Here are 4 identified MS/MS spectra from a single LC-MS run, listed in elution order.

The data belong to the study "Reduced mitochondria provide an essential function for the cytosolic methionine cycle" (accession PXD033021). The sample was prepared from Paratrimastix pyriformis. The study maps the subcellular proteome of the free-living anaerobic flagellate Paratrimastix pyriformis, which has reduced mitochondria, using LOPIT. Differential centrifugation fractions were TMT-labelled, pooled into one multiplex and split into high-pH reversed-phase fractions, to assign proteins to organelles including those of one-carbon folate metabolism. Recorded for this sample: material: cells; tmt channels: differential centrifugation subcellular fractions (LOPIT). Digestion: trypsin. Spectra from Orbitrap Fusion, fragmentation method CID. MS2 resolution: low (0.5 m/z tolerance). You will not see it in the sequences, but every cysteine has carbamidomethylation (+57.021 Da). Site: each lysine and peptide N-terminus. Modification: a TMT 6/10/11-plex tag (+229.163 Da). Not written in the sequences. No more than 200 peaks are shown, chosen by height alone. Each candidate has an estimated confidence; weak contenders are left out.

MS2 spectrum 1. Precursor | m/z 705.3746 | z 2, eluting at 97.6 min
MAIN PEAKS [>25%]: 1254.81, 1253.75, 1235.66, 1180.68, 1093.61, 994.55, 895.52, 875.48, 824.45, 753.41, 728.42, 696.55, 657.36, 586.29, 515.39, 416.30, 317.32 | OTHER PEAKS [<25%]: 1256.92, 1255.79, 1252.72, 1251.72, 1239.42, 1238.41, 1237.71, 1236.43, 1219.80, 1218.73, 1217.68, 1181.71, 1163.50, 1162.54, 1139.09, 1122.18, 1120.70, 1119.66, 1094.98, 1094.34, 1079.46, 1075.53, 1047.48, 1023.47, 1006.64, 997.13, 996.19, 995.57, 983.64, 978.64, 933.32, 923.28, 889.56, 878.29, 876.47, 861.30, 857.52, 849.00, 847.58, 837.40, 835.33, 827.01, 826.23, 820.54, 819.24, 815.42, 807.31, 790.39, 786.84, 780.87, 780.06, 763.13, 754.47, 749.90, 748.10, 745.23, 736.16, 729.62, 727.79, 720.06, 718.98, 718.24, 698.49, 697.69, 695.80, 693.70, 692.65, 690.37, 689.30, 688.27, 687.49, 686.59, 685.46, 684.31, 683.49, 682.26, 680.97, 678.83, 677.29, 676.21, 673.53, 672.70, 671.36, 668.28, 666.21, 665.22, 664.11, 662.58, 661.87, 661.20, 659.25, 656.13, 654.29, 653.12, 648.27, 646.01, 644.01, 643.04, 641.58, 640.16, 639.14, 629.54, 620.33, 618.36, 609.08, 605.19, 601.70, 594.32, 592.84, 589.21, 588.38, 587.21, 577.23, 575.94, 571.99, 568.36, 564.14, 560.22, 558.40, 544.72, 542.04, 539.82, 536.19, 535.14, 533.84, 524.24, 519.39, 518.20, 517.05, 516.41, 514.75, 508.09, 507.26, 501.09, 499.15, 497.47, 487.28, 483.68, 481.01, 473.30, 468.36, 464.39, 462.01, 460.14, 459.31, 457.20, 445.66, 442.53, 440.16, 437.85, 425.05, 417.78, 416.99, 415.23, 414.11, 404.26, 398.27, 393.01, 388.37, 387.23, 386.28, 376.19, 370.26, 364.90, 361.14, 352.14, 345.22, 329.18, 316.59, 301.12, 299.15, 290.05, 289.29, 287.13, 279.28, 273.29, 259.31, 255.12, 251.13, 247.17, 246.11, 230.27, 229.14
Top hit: SVVAAAFMNDR
Confidence in the match: 99%
Mods: only the fixed ones; Theoretical neutral mass: 1408.7336 Da; Cleavages seen: 10 of 10; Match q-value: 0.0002; Precursor neutral mass: 1408.735 Da
Matched peaks: 289.29 a1; 317.32 b1; 386.28 y3-H2O; 387.23 y3-NH3; 388.37 a2; 398.27 b2-H2O; 404.26 y3; 416.30 b2; 487.28 a3; 515.39 b3; 516.41 b3 M+1; 518.20 y4-NH3; 519.39 y4-NH3 M+1; 535.14 y4; 536.19 y4 M+1; 558.40 a4; 586.29 b4; 587.21 b4 M+1; 657.36 b5; 682.26 y5; 696.55 parent-H2O^2; 728.42 b6; 753.41 y6; 754.47 y6 M+1; 824.45 y7; 847.58 a7; 875.48 b7; 876.47 b7 M+1; 895.52 y8; 994.55 y9; 995.57 y9 M+1; 1006.64 b8; 1093.61 y10; 1120.70 b9; 1217.68 b10-H2O; 1218.73 b10-H2O M+1; 1235.66 b10

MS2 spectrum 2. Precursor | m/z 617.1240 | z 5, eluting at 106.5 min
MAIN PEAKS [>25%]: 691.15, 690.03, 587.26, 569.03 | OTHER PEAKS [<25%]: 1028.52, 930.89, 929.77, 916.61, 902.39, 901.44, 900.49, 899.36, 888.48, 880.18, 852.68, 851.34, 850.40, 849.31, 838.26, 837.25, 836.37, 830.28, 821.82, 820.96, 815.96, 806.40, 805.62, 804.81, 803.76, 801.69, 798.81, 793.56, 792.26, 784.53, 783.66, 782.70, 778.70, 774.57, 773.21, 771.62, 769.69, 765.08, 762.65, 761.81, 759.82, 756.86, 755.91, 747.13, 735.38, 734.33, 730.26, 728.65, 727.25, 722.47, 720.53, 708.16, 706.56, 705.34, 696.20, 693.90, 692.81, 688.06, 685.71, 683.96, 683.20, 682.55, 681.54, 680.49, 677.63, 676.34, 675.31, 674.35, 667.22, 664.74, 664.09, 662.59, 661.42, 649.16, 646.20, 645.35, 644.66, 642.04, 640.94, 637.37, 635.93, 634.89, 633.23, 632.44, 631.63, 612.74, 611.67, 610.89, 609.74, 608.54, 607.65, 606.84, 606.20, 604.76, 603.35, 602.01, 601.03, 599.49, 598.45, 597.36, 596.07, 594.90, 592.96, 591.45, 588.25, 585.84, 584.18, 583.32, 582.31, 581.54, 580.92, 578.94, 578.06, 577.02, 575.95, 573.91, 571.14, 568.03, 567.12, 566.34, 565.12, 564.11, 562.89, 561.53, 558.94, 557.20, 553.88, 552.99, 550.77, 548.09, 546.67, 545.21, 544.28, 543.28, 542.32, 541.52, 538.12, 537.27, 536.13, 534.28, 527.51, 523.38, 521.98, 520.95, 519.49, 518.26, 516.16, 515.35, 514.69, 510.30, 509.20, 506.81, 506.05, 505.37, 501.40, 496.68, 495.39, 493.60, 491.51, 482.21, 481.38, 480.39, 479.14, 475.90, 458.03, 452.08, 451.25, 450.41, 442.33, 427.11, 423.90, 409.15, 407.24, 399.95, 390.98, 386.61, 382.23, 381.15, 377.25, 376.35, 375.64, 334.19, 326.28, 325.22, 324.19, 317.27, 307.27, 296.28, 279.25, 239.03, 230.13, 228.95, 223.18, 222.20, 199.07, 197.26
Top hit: SPEMPEHLIDWHGVPVETHGLDK
Confidence in the match: 99%
Mods: only the fixed ones; Theoretical neutral mass: 3080.5795 Da; Cleavages seen: 10 of 22; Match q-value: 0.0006; Precursor neutral mass: 3080.584 Da
Matched peaks: 376.35 y1; 377.25 y1 M+1; 450.41 y6^2; 519.49 b7^2; 543.28 b3; 544.28 b3 M+1; 569.03 y13^3; 575.95 b8^2; 587.26 b13^3 or y3-NH3; 632.44 b9^2; 661.42 y4; 674.35 b4; 675.31 b4 M+1; 690.03 b10^2; 728.65 b17^3; 900.49 b6; 901.44 b6 M+1

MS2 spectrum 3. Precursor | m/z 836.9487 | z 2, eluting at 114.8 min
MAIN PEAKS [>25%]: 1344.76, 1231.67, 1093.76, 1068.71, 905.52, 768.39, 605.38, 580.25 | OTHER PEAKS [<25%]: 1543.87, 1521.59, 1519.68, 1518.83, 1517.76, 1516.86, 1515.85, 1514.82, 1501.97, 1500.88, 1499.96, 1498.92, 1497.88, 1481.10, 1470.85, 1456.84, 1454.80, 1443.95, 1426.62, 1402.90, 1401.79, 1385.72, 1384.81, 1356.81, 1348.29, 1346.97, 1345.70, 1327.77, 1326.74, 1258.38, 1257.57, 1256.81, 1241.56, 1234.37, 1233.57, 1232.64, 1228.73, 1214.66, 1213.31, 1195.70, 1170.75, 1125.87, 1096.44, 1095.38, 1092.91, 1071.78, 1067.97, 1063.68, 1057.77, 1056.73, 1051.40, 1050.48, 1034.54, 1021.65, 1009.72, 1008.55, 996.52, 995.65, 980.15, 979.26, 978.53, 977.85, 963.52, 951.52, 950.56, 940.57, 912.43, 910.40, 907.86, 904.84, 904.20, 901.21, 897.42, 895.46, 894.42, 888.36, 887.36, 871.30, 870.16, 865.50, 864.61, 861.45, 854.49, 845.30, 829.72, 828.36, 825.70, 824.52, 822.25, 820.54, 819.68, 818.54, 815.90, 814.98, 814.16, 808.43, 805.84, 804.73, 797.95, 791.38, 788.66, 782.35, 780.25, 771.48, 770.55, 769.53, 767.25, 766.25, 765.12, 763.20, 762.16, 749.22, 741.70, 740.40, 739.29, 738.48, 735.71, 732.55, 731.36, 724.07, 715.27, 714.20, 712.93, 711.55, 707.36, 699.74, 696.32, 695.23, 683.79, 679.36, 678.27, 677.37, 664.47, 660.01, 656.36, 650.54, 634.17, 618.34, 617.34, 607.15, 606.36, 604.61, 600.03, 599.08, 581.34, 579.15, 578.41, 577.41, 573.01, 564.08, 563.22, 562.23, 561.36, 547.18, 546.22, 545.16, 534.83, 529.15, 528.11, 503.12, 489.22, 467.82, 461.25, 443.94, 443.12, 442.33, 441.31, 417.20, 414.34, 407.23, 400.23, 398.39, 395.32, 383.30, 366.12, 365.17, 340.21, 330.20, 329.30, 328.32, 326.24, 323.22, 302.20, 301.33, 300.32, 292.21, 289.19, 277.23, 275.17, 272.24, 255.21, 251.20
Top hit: VLYYPLDYQNR
Confidence in the match: 99%
Mods: only the fixed ones; Theoretical neutral mass: 1671.8823 Da; Cleavages seen: 10 of 10; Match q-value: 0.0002; Precursor neutral mass: 1671.883 Da
Matched peaks: 301.33 a1; 329.30 b1; 414.34 a2; 442.33 b2; 563.22 y4-NH3; 564.08 y4-NH3 M+1; 577.41 a3; 580.25 y4; 581.34 y4 M+1; 605.38 b3; 606.36 b3 M+1; 695.23 y5; 696.32 y5 M+1; 740.40 a4; 768.39 b4; 769.53 b4 M+1; 808.43 y6; 828.36 parent-H2O^2; 888.36 y7-NH3; 905.52 y7; 978.53 b6; 1068.71 y8; 1093.76 b7; 1231.67 y9; 1232.64 y9 M+1; 1256.81 b8; 1344.76 y10; 1345.70 y10 M+1; 1384.81 b9; 1385.72 b9 M+1; 1498.92 b10; 1499.96 b10 M+1

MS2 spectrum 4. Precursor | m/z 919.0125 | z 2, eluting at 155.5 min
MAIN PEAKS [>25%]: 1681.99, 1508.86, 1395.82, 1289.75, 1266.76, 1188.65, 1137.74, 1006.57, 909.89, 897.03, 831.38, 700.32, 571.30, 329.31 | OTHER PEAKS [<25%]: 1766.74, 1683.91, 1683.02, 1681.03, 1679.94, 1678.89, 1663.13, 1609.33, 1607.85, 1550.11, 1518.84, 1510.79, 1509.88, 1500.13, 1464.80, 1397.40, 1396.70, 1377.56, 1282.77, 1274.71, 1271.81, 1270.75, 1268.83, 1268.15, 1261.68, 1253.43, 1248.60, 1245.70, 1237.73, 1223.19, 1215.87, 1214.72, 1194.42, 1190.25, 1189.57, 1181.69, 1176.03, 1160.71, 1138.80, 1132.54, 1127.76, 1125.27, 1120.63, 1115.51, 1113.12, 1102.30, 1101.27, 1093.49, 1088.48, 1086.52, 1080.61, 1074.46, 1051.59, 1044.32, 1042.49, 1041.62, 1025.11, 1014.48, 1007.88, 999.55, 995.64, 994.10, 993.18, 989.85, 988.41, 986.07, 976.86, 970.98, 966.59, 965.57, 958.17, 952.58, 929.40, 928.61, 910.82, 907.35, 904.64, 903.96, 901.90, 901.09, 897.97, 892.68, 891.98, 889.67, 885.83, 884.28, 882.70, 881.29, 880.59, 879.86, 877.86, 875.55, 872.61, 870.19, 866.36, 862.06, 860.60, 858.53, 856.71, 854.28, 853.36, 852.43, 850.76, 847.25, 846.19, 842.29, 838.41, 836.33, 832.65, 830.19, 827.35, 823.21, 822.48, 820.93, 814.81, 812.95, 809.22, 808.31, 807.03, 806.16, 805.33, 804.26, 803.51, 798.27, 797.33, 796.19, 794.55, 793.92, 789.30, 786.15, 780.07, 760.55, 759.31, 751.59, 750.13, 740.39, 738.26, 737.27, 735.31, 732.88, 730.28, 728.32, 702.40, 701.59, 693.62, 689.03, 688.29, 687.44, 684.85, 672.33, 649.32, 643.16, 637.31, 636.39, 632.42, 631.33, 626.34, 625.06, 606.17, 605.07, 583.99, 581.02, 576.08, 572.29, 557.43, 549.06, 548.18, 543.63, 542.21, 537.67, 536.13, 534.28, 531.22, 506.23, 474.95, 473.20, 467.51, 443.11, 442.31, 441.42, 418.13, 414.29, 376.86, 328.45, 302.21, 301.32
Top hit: VLEEMPLFTPLYR
Confidence in the match: 99%
Mods: only the fixed ones; Theoretical neutral mass: 1836.0058 Da; Cleavages seen: 10 of 12; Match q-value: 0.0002; Precursor neutral mass: 1836.010 Da
Matched peaks: 301.32 a1; 329.31 b1; 414.29 a2; 442.31 b2; 531.22 y4-NH3; 548.18 y4; 549.06 y4 M+1; 571.30 b3; 572.29 b3 M+1; 649.32 y5; 672.33 a4; 700.32 b4; 796.19 y6; 797.33 y6 M+1; 803.51 a5; 831.38 b5; 909.89 parent-H2O^2; 928.61 b6; 1006.57 y8; 1041.62 b7; 1042.49 b7 M+1; 1137.74 y9; 1138.80 y9 M+1; 1160.71 a8; 1188.65 b8; 1189.57 b8 M+1; 1266.76 y10; 1271.81 b9-H2O; 1289.75 b9; 1395.82 y11; 1396.70 y11 M+1; 1508.86 y12; 1509.88 y12 M+1; 1663.13 b12